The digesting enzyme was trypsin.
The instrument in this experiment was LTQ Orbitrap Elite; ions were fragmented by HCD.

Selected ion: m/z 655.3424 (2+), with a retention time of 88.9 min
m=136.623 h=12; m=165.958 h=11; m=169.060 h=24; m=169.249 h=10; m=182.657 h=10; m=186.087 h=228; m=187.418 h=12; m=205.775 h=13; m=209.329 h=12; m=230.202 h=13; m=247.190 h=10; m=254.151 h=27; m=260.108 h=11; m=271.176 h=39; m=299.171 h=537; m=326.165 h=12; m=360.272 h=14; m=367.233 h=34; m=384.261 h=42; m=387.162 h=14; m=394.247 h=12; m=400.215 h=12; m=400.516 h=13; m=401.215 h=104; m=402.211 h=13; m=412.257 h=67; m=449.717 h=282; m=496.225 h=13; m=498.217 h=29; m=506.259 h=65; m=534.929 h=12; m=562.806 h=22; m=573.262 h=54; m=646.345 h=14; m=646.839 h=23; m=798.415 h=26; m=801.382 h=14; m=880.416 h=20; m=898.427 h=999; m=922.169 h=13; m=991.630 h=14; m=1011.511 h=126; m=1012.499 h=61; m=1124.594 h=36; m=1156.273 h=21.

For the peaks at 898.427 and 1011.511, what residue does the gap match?
With a residue mass of 113.084, leucine or isoleucine (L/I) matches the gap of 113.084.

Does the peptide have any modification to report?
Yes, the peptide carries succinylation on K6.

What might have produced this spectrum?
ANLLPK(succ)GDPER
Reliability: 99%

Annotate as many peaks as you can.
y7: 898.427
b3: 299.171
y7²⁺: 449.717
b2: 186.087
y8: 1011.511
y3: 401.215
b4: 412.257
y8²⁺: 506.259
y5: 573.262
a4: 384.261
a3: 271.176
y9: 1124.594
int(PK(succ)GD): 498.217
b2-NH3: 169.060
y9²⁺: 562.806
y7-H2O: 880.416
b4-H2O: 394.247

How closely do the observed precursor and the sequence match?
Using the theoretical m/z of 655.3410, one obtains an error of +2.2 ppm.

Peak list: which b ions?
b2, b3 and b4.

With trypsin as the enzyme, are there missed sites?
The peptide contains none.

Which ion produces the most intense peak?
m/z 898.427 is labelled y7, which refers to the last 7 residues (PKGDPER), charge 1+.